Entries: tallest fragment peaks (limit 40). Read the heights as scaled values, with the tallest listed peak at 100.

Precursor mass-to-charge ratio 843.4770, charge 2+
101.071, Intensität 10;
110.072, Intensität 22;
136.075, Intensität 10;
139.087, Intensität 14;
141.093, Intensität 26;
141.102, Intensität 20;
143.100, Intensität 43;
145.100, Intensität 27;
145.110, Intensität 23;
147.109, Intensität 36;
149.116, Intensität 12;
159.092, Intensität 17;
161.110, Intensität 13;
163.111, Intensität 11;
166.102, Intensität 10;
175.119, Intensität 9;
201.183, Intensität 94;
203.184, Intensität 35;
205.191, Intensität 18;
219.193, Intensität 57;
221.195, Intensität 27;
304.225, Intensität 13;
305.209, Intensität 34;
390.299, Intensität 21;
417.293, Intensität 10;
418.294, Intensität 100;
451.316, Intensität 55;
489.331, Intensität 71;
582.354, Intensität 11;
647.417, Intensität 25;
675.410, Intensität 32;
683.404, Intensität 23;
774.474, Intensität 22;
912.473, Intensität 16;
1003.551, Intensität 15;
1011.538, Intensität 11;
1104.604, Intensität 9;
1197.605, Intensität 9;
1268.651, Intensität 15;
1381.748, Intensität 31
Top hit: [+304.2054]-LAWVNDTMK[+304.2054] [very high]
Elemental formula: C62[13C]14H124N18[15N]2O20S
Precursor mass error: -2.2 ppm
Matched intensity: 46%
Neutral mass: 1684.939 Da
Order not shown by the fragments: N5-D6
Annotation: imm. W 159.092; intact tag 305.209; a1 390.299; b1 418.294; y1 451.316; b2 489.331; y2 582.354; a3 647.417; b3 675.410; y3 683.404; b4 774.474; y5 912.473; b6 1003.551; y6 1011.538; b7 1104.604; y7 1197.605; y8 1268.651

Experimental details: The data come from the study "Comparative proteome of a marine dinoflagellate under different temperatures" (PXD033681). Sample species: Prorocentrum donghaiense. The sample: material: cells; medium: K medium in filtered seawater (30 psu); itraq mix: 19, 22, 25 and 28 °C, two biological replicates each. The proteins were cleaved with trypsin. Acquisition details: instrument Q Exactive, fragmentation HCD.